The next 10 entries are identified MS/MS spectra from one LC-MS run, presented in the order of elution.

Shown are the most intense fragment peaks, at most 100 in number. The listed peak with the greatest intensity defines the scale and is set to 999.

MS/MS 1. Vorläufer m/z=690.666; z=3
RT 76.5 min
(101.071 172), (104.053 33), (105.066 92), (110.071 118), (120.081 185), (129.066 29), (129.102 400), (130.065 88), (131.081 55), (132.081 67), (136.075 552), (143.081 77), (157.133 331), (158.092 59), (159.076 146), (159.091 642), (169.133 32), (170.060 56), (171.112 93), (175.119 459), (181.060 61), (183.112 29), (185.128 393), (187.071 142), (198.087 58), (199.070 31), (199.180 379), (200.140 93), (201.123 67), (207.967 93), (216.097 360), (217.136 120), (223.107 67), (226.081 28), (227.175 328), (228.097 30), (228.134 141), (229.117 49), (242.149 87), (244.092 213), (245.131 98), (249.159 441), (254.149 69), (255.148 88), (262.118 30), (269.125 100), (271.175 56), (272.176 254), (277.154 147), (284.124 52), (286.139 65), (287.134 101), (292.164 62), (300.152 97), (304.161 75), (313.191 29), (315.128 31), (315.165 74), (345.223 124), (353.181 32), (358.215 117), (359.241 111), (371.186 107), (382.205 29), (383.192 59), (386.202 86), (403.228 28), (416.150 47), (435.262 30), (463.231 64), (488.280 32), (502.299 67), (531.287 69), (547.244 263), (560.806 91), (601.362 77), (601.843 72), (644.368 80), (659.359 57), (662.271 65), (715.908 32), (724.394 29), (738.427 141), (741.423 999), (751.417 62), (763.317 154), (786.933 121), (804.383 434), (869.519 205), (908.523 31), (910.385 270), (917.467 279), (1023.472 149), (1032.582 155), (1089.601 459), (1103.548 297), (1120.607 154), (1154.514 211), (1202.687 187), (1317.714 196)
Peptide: DAGANFSASEPDAVHVVLDR (99%)
Share of listed intensity explained: 17%; Source protein: Glutamine amidotransferase-like class 1 domain-containing protein 1 (GATD1, A0ABI7W649); Organism: Felis catus
Assigned peaks: 110.071 = H immonium, 120.081 = F immonium, 158.092 = y1-NH3, 159.076 = a2, 175.119 = y1, 187.071 = b2, 216.097 = a3, 226.081 = b3-H2O, 244.092 = b3, 287.134 = a4, 315.128 = b4, 386.202 = y3-NH3, 403.228 = y3, 502.299 = y4, 560.806 = y10 2+, 601.362 = y5, 738.427 = y6, 908.523 = y8, 1120.607 = y10
Likely interfering peptide: IASQVAALDLGYKPGVEAIR (3+), giving 185.128 = b2, 359.241 = y3, 488.280 = y4, 644.368 = y6, 741.423 = y7, 869.519 = y8, 1032.582 = y9, 1089.601 = y10, 1202.687 = y11, 1317.714 = y12

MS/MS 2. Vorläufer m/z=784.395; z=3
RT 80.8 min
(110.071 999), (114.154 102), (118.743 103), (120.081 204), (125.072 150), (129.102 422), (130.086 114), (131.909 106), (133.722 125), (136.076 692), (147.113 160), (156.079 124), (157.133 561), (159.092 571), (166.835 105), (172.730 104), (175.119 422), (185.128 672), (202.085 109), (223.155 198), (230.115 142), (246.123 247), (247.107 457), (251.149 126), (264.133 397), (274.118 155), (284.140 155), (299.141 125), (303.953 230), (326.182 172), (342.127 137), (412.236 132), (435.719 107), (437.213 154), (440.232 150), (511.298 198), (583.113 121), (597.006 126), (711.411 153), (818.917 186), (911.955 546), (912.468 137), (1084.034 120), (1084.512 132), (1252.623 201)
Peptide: LAASWWVERPEEGELSPAPAR (90%)
Share of listed intensity explained: 38%; Source protein: Ig-like domain-containing protein (IGSF8, A0ABI7WWK5); Organism: Felis catus
Assigned peaks: 157.133 = a2, 159.092 = W immonium, 175.119 = y1, 185.128 = b2, 230.115 = int(AAS), 326.182 = y3-NH3, 440.232 = y9-H2O 2+, 511.298 = y5, 711.411 = y7, 818.917 = y15 2+, 911.955 = y16 2+, 1084.034 = y19 2+, 1252.623 = y12

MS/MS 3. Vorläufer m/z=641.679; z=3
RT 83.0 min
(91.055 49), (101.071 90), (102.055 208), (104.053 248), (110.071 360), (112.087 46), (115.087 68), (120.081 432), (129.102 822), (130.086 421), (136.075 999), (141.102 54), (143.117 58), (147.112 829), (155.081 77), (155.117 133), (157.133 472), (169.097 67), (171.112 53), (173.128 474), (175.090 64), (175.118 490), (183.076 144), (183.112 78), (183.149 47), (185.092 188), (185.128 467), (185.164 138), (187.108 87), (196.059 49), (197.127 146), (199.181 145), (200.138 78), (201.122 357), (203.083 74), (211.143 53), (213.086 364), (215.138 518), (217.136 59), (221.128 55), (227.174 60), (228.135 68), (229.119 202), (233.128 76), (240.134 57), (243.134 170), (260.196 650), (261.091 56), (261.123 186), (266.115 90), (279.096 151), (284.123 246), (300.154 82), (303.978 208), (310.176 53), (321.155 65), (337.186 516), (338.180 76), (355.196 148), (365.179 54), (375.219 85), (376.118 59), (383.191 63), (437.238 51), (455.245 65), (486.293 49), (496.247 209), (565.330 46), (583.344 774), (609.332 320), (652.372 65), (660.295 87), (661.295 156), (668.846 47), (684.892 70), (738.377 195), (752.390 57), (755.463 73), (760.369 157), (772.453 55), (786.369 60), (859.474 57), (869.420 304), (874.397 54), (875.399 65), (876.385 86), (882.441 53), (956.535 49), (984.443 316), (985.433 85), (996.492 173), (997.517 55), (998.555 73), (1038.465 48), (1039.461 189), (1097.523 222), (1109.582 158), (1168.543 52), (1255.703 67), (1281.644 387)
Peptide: (-17.03)-QATVGDINTERPGLLDLK (99%)
Share of listed intensity explained: 24%; Source protein: Acyl-CoA-binding protein (REEP5, A0ABI7WN12); Organism: Felis catus
Assigned peaks: 101.071 = Q immonium, 102.055 = E immonium, 112.087 = R-NH3 immonium, 129.102 = y1-H2O, 130.086 = y1-NH3, 147.112 = y1, 155.081 = a2, 183.076 = b2, 260.196 = y2, 266.115 = b3-H2O, 284.123 = b3, 355.196 = a4, 365.179 = b4-H2O, 375.219 = y3, 383.191 = b4, 684.892 = y12 2+, 755.463 = y7, 1168.543 = b11, 1255.703 = y11

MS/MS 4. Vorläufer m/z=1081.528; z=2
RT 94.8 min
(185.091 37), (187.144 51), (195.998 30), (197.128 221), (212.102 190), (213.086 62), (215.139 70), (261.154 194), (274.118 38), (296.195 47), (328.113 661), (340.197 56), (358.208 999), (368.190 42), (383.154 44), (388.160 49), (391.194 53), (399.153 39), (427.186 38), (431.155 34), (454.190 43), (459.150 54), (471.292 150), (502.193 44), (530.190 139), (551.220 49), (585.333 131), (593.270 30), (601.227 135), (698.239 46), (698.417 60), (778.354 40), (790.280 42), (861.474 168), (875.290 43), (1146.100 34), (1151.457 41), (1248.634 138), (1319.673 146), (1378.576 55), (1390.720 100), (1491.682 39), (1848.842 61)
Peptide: LTVPDDMAANC(+57.02)IYLNIPNK (99%)
Share of listed intensity explained: 83%; Source protein: Dimethylargininase (DDAH1, A0ABI7YPM5); Organism: Felis catus
Assigned peaks: 185.091 = int(PD-CO), 187.144 = a2, 197.128 = b2-H2O, 212.102 = int(PN), 213.086 = int(PD), 215.139 = b2, 261.154 = y2, 296.195 = b3-H2O, 328.113 = int(PDD), 340.197 = y3-H2O, 358.208 = y3, 391.194 = int(YLN), 459.150 = int(PDDM), 471.292 = y4, 530.190 = int(PDDMA), 585.333 = y5, 601.227 = int(PDDMAA), 698.417 = y6, 861.474 = y7, 1248.634 = y10, 1319.673 = y11, 1390.720 = y12, 1848.842 = y16

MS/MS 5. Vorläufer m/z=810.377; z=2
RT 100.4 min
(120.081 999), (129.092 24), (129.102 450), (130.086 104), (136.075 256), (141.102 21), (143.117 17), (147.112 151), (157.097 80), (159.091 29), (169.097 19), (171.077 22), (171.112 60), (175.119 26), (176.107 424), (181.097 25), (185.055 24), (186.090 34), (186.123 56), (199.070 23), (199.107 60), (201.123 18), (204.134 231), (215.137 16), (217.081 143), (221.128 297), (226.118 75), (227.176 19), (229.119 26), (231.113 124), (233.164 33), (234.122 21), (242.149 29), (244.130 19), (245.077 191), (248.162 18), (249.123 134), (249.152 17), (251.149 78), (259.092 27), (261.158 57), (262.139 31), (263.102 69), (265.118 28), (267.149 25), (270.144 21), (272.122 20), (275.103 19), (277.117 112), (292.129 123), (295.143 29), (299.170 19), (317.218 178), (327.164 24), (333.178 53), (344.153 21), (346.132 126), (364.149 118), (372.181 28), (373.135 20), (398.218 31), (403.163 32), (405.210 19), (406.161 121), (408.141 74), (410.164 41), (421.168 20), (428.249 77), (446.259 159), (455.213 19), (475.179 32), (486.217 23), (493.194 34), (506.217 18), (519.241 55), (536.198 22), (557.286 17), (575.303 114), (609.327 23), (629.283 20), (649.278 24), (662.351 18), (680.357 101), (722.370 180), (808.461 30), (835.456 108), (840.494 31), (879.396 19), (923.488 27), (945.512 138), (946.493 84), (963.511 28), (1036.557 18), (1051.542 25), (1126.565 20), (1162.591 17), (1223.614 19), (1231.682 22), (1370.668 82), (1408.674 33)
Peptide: DTEAGEAVSGGAELEGK (90%)
Share of listed intensity explained: 21%; Source protein: PDZ domain-containing protein (PRX, A0ABI8AN13); Organism: Felis catus
Assigned peaks: 129.102 = y1-H2O, 130.086 = y1-NH3, 147.112 = y1, 186.123 = y2-H2O, 199.070 = b2-H2O, 204.134 = y2, 217.081 = b2, 333.178 = y3, 372.181 = y8-NH3 2+, 428.249 = y4-H2O, 446.259 = y4, 557.286 = y5-H2O, 575.303 = y5
Likely interfering peptide: FTDEYQLFEELGK (2+), giving 249.123 = b2, 317.218 = y3, 364.149 = b3, 493.194 = b4, 722.370 = y6, 835.456 = y7, 963.511 = y8

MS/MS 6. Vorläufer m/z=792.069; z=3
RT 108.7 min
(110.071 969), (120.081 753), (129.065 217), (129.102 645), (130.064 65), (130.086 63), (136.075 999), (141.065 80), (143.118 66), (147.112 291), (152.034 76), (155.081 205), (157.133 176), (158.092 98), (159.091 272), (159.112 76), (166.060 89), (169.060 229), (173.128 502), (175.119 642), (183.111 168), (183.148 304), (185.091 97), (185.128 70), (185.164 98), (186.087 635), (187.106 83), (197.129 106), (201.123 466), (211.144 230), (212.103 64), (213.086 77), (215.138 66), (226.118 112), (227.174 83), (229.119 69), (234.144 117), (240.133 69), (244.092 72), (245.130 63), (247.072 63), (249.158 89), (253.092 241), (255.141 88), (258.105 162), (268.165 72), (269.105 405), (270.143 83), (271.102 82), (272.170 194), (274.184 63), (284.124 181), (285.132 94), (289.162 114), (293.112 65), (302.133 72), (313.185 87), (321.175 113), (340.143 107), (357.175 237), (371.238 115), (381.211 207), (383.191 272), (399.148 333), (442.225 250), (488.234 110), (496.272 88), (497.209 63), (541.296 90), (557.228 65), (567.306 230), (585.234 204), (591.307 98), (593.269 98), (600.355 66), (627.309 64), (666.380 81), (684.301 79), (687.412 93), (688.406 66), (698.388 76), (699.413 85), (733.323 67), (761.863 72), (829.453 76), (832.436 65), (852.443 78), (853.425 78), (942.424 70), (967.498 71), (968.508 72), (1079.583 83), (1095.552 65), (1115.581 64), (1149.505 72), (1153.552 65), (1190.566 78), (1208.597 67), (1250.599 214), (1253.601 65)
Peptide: AIQEVVADGAGLPGEDWVFVSSK (99%)
Share of listed intensity explained: 23%; Source protein: GDP-L-fucose synthase (GFUS, A0ABI7VUK0); Organism: Felis catus
Assigned peaks: 120.081 = F immonium, 129.102 = y1-H2O, 130.086 = y1-NH3, 147.112 = y1, 157.133 = a2, 159.091 = W immonium, 185.128 = b2, 234.144 = y2, 313.185 = b3, 321.175 = y3, 442.225 = b4, 541.296 = b5, 567.306 = y5, 666.380 = y6, 967.498 = y8, 968.508 = y8 isotope, 1095.552 = y21 2+, 1153.552 = y10, 1250.599 = y11

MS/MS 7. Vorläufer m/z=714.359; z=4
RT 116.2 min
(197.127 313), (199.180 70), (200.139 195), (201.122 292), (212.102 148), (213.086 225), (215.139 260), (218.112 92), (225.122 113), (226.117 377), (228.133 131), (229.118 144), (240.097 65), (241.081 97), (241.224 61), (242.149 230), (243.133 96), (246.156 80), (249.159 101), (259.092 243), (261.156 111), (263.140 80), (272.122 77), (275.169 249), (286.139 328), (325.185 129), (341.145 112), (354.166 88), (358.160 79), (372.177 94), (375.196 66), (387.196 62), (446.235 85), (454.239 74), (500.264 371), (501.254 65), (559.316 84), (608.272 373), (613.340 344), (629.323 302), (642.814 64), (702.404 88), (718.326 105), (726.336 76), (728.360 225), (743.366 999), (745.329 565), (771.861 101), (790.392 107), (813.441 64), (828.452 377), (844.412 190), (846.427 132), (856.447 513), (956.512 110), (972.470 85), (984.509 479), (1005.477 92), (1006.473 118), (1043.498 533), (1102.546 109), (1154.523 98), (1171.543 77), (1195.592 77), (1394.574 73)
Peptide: TRELENLQQTVEELQAQVHSMDGAK (99%)
Share of listed intensity explained: 62%; Source protein: GRIP1 associated protein 1 (GRIPAP1, A0ABI7W379); Organism: Felis catus
Assigned peaks: 200.139 = y2-H2O, 201.122 = y2-NH3, 215.139 = int(EL-CO), 225.122 = int(EL-H2O), 228.133 = int(NL), 229.118 = int(VE), 241.081 = int(EE-H2O), 242.149 = int(LQ), 243.133 = int(EL), 259.092 = int(EE), 275.169 = y3, 354.166 = int(ELE-H2O), 358.160 = int(VEE), 372.177 = int(ELE), 387.196 = b3, 608.272 = y6, 629.323 = b5, 642.814 = y12 2+, 726.336 = b6-NH3, 743.366 = b6, 745.329 = y7, 771.861 = y14 2+, 828.452 = a7, 844.412 = y8, 856.447 = b7, 956.512 = a8, 972.470 = y9, 984.509 = b8, 1043.498 = y10, 1154.523 = y11-NH3, 1171.543 = y11, 1195.592 = b10-H2O

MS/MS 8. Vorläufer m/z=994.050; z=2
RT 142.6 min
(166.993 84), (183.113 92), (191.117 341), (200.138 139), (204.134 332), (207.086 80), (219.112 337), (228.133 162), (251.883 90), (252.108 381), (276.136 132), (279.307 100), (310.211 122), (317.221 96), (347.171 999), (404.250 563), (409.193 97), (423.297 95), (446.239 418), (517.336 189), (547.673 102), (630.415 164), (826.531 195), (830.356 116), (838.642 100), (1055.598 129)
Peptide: AFQVLMELDNPVLISLGK (99%)
Share of listed intensity explained: 78%; Source protein: Phospholysine phosphohistidine inorganic pyrophosphate phosphatase (LHPP, A0ABI7WQA4); Organism: Felis catus
Assigned peaks: 191.117 = a2, 200.138 = int(QV-CO), 204.134 = y2, 219.112 = b2, 228.133 = int(QV), 276.136 = int(FQ), 310.211 = int(PVL), 317.221 = y3, 347.171 = b3, 404.250 = y4, 423.297 = int(PVLI), 446.239 = b4, 517.336 = y5, 630.415 = y6, 826.531 = y8, 1055.598 = y10

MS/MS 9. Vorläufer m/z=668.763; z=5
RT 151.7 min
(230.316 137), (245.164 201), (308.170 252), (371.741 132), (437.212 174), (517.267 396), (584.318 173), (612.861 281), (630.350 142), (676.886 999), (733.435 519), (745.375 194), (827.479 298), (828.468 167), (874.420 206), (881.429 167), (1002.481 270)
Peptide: GHIEWPDFLSHESLLLLQQLRPQNSLLR (90%)
Share of listed intensity explained: 57%; Source protein: KIAA1045 RING finger domain-containing protein (PHF24, A0ABI7XJB5); Organism: Felis catus
Assigned peaks: 308.170 = b3, 437.212 = b4, 612.861 = y10 2+, 676.886 = y11 2+, 733.435 = y12 2+, 827.479 = y7, 881.429 = b15 2+

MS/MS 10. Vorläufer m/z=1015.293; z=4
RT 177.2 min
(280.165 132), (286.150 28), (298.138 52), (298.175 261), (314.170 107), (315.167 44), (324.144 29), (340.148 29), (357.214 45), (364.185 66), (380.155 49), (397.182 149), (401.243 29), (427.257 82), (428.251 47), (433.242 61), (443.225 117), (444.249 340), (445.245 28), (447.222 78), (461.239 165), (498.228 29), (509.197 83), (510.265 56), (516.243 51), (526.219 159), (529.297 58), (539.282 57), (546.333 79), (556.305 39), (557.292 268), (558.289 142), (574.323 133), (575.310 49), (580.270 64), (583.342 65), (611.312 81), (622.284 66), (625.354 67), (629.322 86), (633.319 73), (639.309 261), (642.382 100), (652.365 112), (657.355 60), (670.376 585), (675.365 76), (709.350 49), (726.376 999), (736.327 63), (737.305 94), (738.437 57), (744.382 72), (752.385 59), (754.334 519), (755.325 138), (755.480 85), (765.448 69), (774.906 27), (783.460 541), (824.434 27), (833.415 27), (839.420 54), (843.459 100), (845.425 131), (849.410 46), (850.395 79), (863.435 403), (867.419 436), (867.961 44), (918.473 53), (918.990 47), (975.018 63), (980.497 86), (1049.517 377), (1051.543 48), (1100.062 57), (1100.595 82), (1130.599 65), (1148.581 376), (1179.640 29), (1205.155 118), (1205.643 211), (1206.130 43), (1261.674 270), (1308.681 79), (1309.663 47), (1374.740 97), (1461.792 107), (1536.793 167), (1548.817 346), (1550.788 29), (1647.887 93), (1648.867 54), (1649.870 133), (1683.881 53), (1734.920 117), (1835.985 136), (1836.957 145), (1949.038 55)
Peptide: DKAELILPNGQEIDIPISYLTSVSSLIVWHPANPAEK (98%)
Share of listed intensity explained: 69%; Source protein: Microtubule associated protein 1B (MAP1B, A0ABI7Y8G7); Organism: Felis catus
Assigned peaks: 280.165 = int(PIS-H2O), 298.138 = b3-NH3, 298.175 = int(PIS), 314.170 = int(AEL), 315.167 = b3, 324.144 = int(WH), 364.185 = int(ISY), 397.182 = int(PNGQ), 427.257 = int(AELI), 444.249 = y4, 461.239 = int(PISY), 529.297 = a5, 539.282 = b5-H2O, 557.292 = b5, 558.289 = y5, 574.323 = int(PISYL), 580.270 = int(PANPAE), 611.312 = y6-H2O, 629.322 = y6, 639.309 = int(PNGQEI), 642.382 = a6, 652.365 = b6-H2O, 670.376 = b6, 709.350 = y7-NH3, 726.376 = y7, 765.448 = b7-H2O, 774.906 = y14 2+, 783.460 = b7, 824.434 = y15 2+, 845.425 = y8-H2O, 863.435 = y8, 867.961 = y16 2+, 918.473 = y17 2+, 975.018 = y18 2+, 1049.517 = y9, 1100.062 = y20 2+, 1148.581 = y10, 1179.640 = b11, 1205.155 = y22 2+, 1205.643 = b33 3+, 1206.130 = b22 2+, 1261.674 = y11, 1308.681 = b12, 1374.740 = y12, 1461.792 = y13, 1536.793 = b14, 1548.817 = y14, 1647.887 = y15, 1649.870 = b15, 1734.920 = y16, 1835.985 = y17, 1949.038 = y18

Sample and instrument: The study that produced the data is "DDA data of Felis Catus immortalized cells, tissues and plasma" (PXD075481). Organism of origin: Felis catus. Experimental condition: material: brain tissue; health: healthy. Digestion enzyme: trypsin. Instrument used: Q Exactive HF. Fragmentation used: HCD.